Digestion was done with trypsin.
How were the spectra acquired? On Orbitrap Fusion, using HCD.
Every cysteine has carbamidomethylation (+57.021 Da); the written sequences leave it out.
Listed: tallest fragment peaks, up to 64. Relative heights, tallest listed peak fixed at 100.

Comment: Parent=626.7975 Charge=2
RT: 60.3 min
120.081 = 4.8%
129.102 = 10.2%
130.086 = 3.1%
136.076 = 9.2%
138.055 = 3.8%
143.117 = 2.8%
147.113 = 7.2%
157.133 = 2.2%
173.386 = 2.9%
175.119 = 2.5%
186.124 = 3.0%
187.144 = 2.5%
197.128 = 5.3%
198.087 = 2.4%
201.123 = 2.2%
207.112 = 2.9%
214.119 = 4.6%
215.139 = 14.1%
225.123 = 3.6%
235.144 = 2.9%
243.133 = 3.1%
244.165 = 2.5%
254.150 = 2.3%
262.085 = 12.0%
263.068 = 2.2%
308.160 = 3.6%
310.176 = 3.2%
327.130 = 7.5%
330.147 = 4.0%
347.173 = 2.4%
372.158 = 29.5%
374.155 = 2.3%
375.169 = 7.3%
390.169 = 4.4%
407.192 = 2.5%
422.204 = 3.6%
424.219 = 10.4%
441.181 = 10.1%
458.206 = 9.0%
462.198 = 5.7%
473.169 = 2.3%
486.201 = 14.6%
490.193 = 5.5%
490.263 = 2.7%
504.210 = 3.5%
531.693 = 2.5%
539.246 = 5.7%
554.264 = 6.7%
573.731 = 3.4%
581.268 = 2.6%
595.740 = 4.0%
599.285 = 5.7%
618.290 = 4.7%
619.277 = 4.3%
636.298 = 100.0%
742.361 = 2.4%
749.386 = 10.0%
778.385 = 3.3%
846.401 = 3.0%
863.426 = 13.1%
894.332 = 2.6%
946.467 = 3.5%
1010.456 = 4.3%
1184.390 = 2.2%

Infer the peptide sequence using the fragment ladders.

Taking the precursor at m/z 626.7975 with its charge of 2+, we get a neutral mass of 1251.580 Da.

In the y series, reading runs from the C-terminus and begins at water plus a proton (19.018):
y1 147.113: +128.095 = K
y2 310.176: +163.063 = Y
y3 424.219: +114.043 = N
y4 539.246: +115.027 = D
y5 636.298: +97.052 = P
y6 749.386: +113.088 = L/I
y7 863.426: +114.040 = N
y8 1010.456: +147.030 = M(+15.99)
Subtract the last y ion from the whole peptide (MH+): 242.13 = maybe E + L/I, or K + N; order not shown

With a proton (1.007) as the starting point, the b ladder from the N-terminus reads:
b2 243.133: +242.126 = maybe E + L/I, or K + N; order not shown
b3 390.169: +147.036 = M(+15.99)
b4 504.210: +114.041 = N

Putting the steps together: (242.126 Da)M(+15.99)NLPDNYK. This is not a full sequence. I and L are not distinguished.

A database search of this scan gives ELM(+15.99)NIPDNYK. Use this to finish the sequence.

Gap 242.126 -> EL (242.127)
Calculated mass 1251.581 Da; observed 1251.580 Da.

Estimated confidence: 99%
Annotation:
y5+	636.298
b3-H2O+	372.158
b4-H2O+	486.201
a2+	215.139
y7+	863.426
internal M(+15.99)N	262.085
y3+	424.219
y1-H2O+	129.102
y6+	749.386
Y immonium	136.076
internal PDN	327.130
internal LM(+15.99)N	375.169
y1+	147.113
y4+	539.246
b5-H2O+	599.285
internal PDNY	490.193
parent-NH3++	618.290
b3+	390.169
y8+	1010.456
y5-NH3+	619.277
b2-H2O+	225.123
y8-CH4SO+	946.467
b4+	504.210
y2+	310.176
b2+	243.133
y1-NH3+	130.086
y7-NH3+	846.401
y3-NH3+	407.192